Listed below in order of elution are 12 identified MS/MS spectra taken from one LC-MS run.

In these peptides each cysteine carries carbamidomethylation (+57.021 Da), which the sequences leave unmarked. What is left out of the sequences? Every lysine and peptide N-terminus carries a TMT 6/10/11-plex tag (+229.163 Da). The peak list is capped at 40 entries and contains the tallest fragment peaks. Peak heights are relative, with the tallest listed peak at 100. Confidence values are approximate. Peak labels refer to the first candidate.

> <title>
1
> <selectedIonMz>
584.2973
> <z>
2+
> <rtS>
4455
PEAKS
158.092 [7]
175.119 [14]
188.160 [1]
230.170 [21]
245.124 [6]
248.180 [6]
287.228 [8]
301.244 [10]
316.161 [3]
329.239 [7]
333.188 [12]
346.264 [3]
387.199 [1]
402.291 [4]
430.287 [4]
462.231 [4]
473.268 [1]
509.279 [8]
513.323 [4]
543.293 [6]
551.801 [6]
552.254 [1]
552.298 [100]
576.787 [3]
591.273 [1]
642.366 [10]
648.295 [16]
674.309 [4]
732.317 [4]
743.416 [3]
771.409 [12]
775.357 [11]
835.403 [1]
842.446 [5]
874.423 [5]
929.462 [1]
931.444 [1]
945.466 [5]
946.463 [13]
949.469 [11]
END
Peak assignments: y1-17 (158.092), y1 (175.119), cleaved tag (230.170), y2-17 (245.124), a1 (301.244), y3-17 (316.161), b1 (329.239), y3 (333.188), a2 (402.291), b2 (430.287), y4 (462.231), b3-64 (513.323), precursor-64^2 (552.298), y5 (591.273), b4-64 (642.366), y6-64 (674.309), b5-64 (771.409), y7-64 (775.357), b5 (835.403), b6-64 (842.446)
Top candidate: VTM[+15.9949]EEASR
Certainty: confident
Formula: C44[13C]4H83N12[15N]O18S
Calculated mass: 1166.5804 Da
Intensity explained: 70%
Measured neutral mass: 1166.580 Da
Residues the ladder does not order: A6-S7

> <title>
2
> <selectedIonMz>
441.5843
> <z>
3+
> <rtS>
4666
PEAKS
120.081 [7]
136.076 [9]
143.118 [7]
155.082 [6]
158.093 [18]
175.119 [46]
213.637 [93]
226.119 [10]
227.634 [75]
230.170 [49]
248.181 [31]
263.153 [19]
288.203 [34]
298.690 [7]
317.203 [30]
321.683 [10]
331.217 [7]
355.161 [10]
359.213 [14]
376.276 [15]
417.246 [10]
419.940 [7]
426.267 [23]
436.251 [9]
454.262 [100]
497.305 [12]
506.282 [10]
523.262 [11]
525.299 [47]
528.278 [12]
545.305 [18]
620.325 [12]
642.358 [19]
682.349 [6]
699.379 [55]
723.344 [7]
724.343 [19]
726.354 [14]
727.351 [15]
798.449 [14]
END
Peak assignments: internal GP (155.082), y1-17 (158.093), y1 (175.119), internal PQ (226.119), b2^2 (227.634), cleaved tag (230.170), b3^2 (263.153), y2 (288.203), b1 (317.203), y5^2 (321.683), internal PQE (355.161), y3 (417.246), a2 (426.267), b2-18 (436.251), b2 (454.262), a3 (497.305), b3 (525.299), y4-17 (528.278), y4 (545.305), y5 (642.358), y6-17 (682.349), y6 (699.379), y7 (798.449)
Top candidate: SHAVGPQEIR
Certainty: confident
Formula: C54[13C]4H96N17[15N]O17
Calculated mass: 1321.7305 Da
Intensity explained: 69%
Measured neutral mass: 1321.731 Da
Residues the ladder does not order: none

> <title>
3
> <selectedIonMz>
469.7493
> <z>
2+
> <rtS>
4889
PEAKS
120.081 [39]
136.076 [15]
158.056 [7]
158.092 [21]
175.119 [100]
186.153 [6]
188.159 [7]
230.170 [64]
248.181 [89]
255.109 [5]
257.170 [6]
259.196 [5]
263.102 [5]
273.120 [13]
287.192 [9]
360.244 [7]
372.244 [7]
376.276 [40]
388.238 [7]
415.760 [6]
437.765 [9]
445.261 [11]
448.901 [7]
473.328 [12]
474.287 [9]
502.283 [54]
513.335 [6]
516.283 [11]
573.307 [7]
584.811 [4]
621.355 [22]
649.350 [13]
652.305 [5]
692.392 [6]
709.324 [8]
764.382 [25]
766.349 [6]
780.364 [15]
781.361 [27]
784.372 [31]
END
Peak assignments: imm(F) (120.081), y1-17 (158.092), y1 (175.119), cleaved tag (230.170), a1 (259.196), internal FD (263.102), y2-17 (273.120), b1 (287.192), a2 (360.244), b2 (388.238), b3 (445.261), a4 (474.287), b4 (502.283), a5 (621.355), b5 (649.350), y6 (652.305), b6 (764.382)
Top candidate: GTGGFDR
Certainty: confident
Formula: C37[13C]4H64N11[15N]O13
Calculated mass: 937.4820 Da
Intensity explained: 55%
Measured neutral mass: 937.484 Da
Residues the ladder does not order: none

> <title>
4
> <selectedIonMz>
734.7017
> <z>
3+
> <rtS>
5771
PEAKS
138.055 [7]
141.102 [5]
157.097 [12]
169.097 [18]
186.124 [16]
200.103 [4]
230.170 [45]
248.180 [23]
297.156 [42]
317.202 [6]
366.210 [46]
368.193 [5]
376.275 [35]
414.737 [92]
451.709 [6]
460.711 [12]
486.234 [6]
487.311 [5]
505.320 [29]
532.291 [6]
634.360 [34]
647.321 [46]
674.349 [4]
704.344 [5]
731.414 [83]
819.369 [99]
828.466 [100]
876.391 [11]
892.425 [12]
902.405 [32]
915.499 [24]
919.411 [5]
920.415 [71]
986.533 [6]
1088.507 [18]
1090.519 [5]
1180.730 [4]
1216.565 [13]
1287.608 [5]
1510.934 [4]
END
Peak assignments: internal PA-28 (141.102), internal PA (169.097), internal AQ (200.103), cleaved tag (230.170), internal PAQ (297.156), b1 (317.202), y4^2 (366.210), internal PAQA (368.193), y1 (376.275), y5^2 (414.737), y2-18 (487.311), y2 (505.320), b3 (532.291), y3 (634.360), b4 (647.321), b5 (704.344), y4 (731.414), b6 (819.369), y5 (828.466), a7 (892.425), b7-18 (902.405), y6 (915.499), b7 (920.415), y7 (986.533), b9 (1088.507), b10 (1216.565), b11 (1287.608)
Top candidate: SSQDGDTPAQASPPEEK
Certainty: confident
Formula: C86[13C]8H150N22[15N]2O36
Calculated mass: 2201.0854 Da
Intensity explained: 88%
Measured neutral mass: 2201.083 Da
Residues the ladder does not order: S2-Q3, P8-A9

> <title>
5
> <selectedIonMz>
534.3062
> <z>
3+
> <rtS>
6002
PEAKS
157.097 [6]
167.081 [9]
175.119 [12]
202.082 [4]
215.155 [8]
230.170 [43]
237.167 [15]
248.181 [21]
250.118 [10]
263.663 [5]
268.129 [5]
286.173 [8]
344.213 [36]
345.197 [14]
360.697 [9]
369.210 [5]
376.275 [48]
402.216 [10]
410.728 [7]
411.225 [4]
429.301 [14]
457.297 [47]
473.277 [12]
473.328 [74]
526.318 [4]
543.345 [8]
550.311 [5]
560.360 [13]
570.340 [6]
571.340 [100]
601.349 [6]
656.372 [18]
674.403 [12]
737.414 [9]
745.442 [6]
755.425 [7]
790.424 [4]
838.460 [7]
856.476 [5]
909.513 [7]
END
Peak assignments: internal NS (202.082), cleaved tag (230.170), y2^2 (237.167), b1 (344.213), y1 (376.275), a2 (429.301), b2 (457.297), y2 (473.328), a3 (543.345), y3 (560.360), b3 (571.340), y4 (674.403), b5-18 (737.414), y5 (745.442), b5 (755.425), b6-18 (838.460), b6 (856.476)
Top candidate: NINPSTANSPK
Certainty: confident
Formula: C63[13C]8H119N17[15N]2O22
Calculated mass: 1599.8986 Da
Intensity explained: 69%
Measured neutral mass: 1599.897 Da
Residues the ladder does not order: P4-S5

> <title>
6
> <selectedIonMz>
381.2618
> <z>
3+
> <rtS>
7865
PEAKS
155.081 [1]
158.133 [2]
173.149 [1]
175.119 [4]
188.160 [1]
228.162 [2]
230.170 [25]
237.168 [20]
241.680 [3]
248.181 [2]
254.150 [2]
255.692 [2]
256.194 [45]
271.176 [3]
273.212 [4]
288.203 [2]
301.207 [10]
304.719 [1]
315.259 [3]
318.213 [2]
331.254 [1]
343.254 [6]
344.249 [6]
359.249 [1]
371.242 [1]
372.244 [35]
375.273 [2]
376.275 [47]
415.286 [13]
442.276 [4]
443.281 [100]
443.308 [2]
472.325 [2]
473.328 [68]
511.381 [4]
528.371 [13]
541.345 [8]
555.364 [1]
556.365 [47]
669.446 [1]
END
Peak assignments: cleaved tag (230.170), y2^2 (237.168), a1 (273.212), b1 (301.207), a2 (344.249), y1-17 (359.249), b2 (372.244), y1 (376.275), a3 (415.286), b3 (443.281), y2 (473.328), a4 (528.371), b4 (556.365), b5 (669.446)
Top candidate: AAALLPK
Certainty: confident
Formula: C48[13C]8H98N10[15N]2O12
Calculated mass: 1140.7636 Da
Intensity explained: 78%
Measured neutral mass: 1140.764 Da
Residues the ladder does not order: none

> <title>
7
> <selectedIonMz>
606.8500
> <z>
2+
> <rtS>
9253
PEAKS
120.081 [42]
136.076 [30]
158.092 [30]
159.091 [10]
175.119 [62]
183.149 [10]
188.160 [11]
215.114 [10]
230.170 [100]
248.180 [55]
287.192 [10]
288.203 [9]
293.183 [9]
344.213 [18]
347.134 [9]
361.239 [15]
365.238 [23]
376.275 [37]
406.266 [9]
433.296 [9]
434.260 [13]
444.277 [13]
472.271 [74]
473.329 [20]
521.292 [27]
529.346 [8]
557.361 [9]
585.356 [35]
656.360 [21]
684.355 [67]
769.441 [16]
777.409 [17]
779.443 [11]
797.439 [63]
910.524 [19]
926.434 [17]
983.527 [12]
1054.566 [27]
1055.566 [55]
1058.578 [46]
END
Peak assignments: imm(F) (120.081), imm(Y) (136.076), y1-17 (158.092), y1 (175.119), y2-17 (215.114), cleaved tag (230.170), b1 (287.192), a2 (406.266), b2 (434.260), b3 (521.292), y5 (529.346), a4 (656.360), b4 (684.355), a5 (769.441), y7 (779.443), b5 (797.439), b6 (910.524)
Top candidate: GFSYLLAGR
Certainty: confident
Formula: C54[13C]4H90N13[15N]O14
Calculated mass: 1211.6865 Da
Intensity explained: 50%
Measured neutral mass: 1211.685 Da
Residues the ladder does not order: A7-G8

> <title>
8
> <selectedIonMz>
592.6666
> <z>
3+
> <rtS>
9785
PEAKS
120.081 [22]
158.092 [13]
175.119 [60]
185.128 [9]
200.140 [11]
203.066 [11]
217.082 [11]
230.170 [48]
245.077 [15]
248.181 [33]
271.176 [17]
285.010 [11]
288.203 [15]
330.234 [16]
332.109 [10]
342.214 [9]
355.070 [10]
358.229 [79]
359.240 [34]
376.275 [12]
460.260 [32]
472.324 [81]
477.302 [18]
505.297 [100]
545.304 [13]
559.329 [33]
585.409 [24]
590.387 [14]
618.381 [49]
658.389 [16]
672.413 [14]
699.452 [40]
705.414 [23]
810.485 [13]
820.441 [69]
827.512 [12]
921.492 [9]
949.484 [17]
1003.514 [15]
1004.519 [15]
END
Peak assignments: imm(F) (120.081), y1-17 (158.092), y1 (175.119), internal LA (185.128), internal SD (203.066), internal DE-28 (217.082), cleaved tag (230.170), internal DE (245.077), y2-17 (271.176), y2 (288.203), a1 (330.234), internal SDE (332.109), y3-17 (342.214), b1 (358.229), y3 (359.240), y4 (472.324), a2 (477.302), b2 (505.297), y5 (585.409), a3 (590.387), b3 (618.381), y6 (699.452), b4 (705.414), y7-17 (810.485), b5 (820.441), y7 (827.512), a6 (921.492), b6 (949.484)
Top candidate: QFLSDEQNILALR
Certainty: confident
Formula: C76[13C]4H131N20[15N]O24
Calculated mass: 1774.9780 Da
Intensity explained: 80%
Measured neutral mass: 1774.978 Da
Residues the ladder does not order: none
Likely co-fragmented peptide: TEVLSEDLLQIER/3 at m/z 592.00, with b2 (460.260), y4 (545.304), b3 (559.329), y5 (658.389), b4 (672.413), b7 (1003.514)

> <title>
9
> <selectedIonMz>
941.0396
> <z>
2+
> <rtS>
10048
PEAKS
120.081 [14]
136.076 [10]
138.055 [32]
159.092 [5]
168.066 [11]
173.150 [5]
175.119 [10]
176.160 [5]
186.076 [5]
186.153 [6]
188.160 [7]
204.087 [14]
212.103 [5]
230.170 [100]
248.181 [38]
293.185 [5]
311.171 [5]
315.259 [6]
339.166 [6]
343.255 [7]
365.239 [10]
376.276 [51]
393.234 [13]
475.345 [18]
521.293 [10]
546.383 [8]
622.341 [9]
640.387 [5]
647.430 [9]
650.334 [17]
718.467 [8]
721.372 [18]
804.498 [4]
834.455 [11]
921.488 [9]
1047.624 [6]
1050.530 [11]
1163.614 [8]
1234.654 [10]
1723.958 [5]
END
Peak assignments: imm(Y) (136.076), cleaved tag (230.170), a1 (365.239), y1 (376.276), b1 (393.234), y2 (475.345), b2 (521.293), y3 (546.383), a3 (622.341), y4 (647.430), b3 (650.334), y5 (718.467), b4 (721.372), b5 (834.455), b6 (921.488), y8 (1047.624), b7 (1050.530), b8 (1163.614), b9 (1234.654)
Top candidate: YQEALSELATAVK
Certainty: confident
Formula: C79[13C]8H143N17[15N]2O26
Calculated mass: 1880.0661 Da
Intensity explained: 63%
Measured neutral mass: 1880.065 Da
Residues the ladder does not order: none

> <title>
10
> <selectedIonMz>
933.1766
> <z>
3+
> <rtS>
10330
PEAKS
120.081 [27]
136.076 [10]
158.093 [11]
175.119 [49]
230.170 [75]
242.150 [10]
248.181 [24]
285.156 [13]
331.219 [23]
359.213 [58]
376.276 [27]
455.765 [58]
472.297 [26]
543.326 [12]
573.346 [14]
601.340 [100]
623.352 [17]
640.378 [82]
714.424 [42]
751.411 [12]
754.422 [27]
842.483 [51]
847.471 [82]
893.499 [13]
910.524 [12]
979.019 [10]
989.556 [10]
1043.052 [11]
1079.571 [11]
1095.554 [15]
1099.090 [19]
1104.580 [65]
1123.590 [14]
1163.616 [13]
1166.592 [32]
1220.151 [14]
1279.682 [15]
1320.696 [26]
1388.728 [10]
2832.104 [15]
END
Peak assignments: imm(F) (120.081), y1-17 (158.093), y1 (175.119), cleaved tag (230.170), internal LQ (242.150), internal LGN (285.156), a1 (331.219), b1 (359.213), y8^2 (455.765), b2 (472.297), y5 (543.326), a3 (573.346), b3 (601.340), y6-17 (623.352), y6 (640.378), b4 (714.424), y7 (754.422), b5 (842.483), y16^2 (847.471), y8-17 (893.499), y8 (910.524), b6 (989.556), b17^2 (1079.571), y10-17 (1095.554), y20^2 (1099.090), b7 (1104.580), y21^2 (1163.616), y11-17 (1166.592), y22^2 (1220.151), y12-17 (1279.682), b10 (1388.728)
Top candidate: ELELQFDLGNLLASDRNPPTGLR
Certainty: confident
Formula: C120[13C]4H202N33[15N]O39
Calculated mass: 2796.4973 Da
Intensity explained: 87%
Measured neutral mass: 2796.508 Da
Residues the ladder does not order: L8-N10, L11-D15, P19-L22

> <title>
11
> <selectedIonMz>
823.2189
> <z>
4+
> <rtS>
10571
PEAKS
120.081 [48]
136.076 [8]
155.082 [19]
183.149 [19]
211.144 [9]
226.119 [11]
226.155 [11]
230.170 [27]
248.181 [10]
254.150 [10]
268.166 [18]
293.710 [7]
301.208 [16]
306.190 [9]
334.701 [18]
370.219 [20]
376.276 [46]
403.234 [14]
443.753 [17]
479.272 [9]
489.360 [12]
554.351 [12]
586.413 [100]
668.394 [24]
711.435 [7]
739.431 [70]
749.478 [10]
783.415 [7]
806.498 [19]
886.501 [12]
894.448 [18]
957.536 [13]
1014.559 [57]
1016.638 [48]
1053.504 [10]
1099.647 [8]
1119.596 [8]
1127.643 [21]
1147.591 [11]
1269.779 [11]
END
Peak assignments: imm(F) (120.081), imm(Y) (136.076), internal PG (155.082), internal IP-28 (183.149), internal IP (211.144), internal PQ (226.119), cleaved tag (230.170), internal PGV (254.150), internal GIP (268.166), y3^2 (293.710), b1 (301.208), y1 (376.276), y2 (489.360), b4 (554.351), y3 (586.413), b6 (668.394), a7 (711.435), b7 (739.431), y4 (749.478), y5 (806.498), b8 (886.501), b9 (957.536), b10 (1014.559), y7 (1016.638), a11 (1099.647), b11 (1127.643), y10 (1269.779)
Top candidate: APGVGGAFAGIPGVGPFGGPQPGVPLGYPIK
Certainty: confident
Formula: C151[13C]8H243N35[15N]2O38
Calculated mass: 3288.8429 Da
Intensity explained: 80%
Measured neutral mass: 3288.846 Da
Residues the ladder does not order: P2-V4, P12-Q21, P22-V24, P25-L26

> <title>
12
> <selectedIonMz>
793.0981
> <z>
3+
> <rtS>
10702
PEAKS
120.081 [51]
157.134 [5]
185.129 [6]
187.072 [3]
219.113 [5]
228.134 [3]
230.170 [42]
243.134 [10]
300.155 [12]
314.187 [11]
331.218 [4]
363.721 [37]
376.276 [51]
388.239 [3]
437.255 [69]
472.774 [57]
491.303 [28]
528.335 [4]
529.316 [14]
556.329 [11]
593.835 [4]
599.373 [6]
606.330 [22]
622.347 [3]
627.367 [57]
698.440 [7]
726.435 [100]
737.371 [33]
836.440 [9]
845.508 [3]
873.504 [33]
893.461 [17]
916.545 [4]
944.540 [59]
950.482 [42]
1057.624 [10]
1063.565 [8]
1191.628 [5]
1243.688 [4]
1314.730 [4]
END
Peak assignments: imm(F) (120.081), internal AL-28 (157.134), internal AL (185.129), internal EG (187.072), internal FA (219.113), internal LGG (228.134), cleaved tag (230.170), internal LE (243.134), internal LEG (300.155), b1 (331.218), y1 (376.276), b2 (388.239), y2 (491.303), a4 (528.335), b4 (556.329), a5 (599.373), y3 (606.330), b5 (627.367), a6 (698.440), b6 (726.435), y4 (737.371), y5 (836.440), a7 (845.508), b7 (873.504), y6 (893.461), a8 (916.545), b8 (944.540), y7 (950.482), b9 (1057.624), y8 (1063.565), y10 (1191.628), b11 (1243.688), b12 (1314.730)
Top candidate: TGPAAVFALEGALGGVMDDK
Certainty: confident
Formula: C100[13C]8H175N23[15N]2O32S
Calculated mass: 2376.2765 Da
Intensity explained: 77%
Measured neutral mass: 2376.272 Da
Residues the ladder does not order: P3-A4

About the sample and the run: The specimen is from Homo sapiens. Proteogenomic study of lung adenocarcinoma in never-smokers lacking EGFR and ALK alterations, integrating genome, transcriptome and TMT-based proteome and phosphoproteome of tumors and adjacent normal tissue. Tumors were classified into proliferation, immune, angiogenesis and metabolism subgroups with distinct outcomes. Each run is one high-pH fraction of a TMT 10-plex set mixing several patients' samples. Experimental condition: material: lung tissue; clinical group: never-smoker lung adenocarcinoma without EGFR or ALK alteration; extract: tryptic peptides, high-pH reversed-phase fraction, global proteome; fraction: 1. Protease: trypsin. The measurements used Q Exactive as the mass spectrometer and HCD for fragmentation.